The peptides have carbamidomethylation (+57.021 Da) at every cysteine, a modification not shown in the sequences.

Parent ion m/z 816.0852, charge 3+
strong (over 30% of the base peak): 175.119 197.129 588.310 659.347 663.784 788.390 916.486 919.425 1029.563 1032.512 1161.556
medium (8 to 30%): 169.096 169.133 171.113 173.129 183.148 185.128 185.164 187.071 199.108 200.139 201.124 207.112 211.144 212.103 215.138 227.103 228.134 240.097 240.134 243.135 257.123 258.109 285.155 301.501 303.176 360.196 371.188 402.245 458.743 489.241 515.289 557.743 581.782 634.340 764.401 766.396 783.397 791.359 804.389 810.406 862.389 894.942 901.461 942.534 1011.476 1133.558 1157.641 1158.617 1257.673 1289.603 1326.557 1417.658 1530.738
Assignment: YANRDLADLEQQLKEAVEGGAR 0.99
Modifications: none
Molecular formula: C103H168N32O37
Precursor mass error: +3.7 ppm
Backbone bonds with an ion: 14 of 21
Observed mass: 2445.234 Da
Residues the ladder does not order: Y1-A7, G20-A21
Matched peaks: 788.390 (y8), 919.425 (b8), 916.486 (y9), 1161.556 (b10), 175.119 (y1), 659.347 (y7), 1029.563 (y10), 588.310 (y6), 1032.512 (b9), 360.196 (y4), 489.241 (y5), 1289.603 (b11), 1417.658 (b12), 458.743 (y9^2), 240.097 (int EQ-H2O), 303.176 (y3), 1530.738 (b13), 171.113 (int AV), 804.389 (b7), 1133.558 (y21-NH3^2), 515.289 (y10^2), 634.340 (y12-H2O^2), 187.071 (int AD), 810.406 (p-NH3^3), 764.401 (y14^2), 1157.641 (y11), 215.138 (int LE-CO), 185.128 (int LA), 243.135 (int LE), 258.109 (int EQ), 207.112 (a2), 257.123 (int QQ)

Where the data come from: Source organism: Streptomyces peucetius subsp. caesius. Protein digestion was performed with trypsin. Instrument used: Q Exactive HF. Fragmentation used: HCD.